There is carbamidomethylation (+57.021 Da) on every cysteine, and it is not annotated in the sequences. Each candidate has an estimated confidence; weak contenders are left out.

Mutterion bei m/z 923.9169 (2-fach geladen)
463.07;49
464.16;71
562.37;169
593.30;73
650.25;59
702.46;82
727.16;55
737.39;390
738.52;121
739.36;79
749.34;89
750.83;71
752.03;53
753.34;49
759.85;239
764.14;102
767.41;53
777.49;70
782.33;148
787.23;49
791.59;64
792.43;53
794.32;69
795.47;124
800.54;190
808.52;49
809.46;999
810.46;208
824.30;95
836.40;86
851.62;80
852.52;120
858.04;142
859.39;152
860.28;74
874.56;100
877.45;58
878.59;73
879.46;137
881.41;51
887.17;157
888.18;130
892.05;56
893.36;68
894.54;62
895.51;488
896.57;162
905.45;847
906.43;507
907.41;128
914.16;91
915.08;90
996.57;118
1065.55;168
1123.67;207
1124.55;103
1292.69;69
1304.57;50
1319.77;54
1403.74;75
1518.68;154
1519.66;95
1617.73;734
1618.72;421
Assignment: KYEEMTPSSHNVDVPN
Posterior probability: 99%
Precursor mass error: -0.6 ppm; Explained intensity: 36%; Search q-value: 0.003; Protein match: Eukaryotic translation initiation factor 5A (CHLRE_02g097400v5, A8I297); Protein's organism: Chlamydomonas reinhardtii; Precursor neutral mass: 1845.819 Da; Residues the ladder does not order: K1-T6, H10-N11
Fragment assignments:
702.46	b12 2+
759.85	b13 2+
777.49	y7-NH3
782.33	b6
794.32	y7
809.46	b14 2+
858.04	b15 2+
879.46	b7
881.41	y8
1065.55	y10
1304.57	b11
1403.74	b12
1518.68	b13
1519.66	b13 isotope
1617.73	b14
1618.72	b14 isotope

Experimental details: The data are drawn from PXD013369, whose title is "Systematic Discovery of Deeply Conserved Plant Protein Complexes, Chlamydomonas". The sample was obtained from Chlamydomonas reinhardtii. The digest was prepared with trypsin. Fragmentation: CID. The fragment scans are low resolution (about ±0.5 m/z).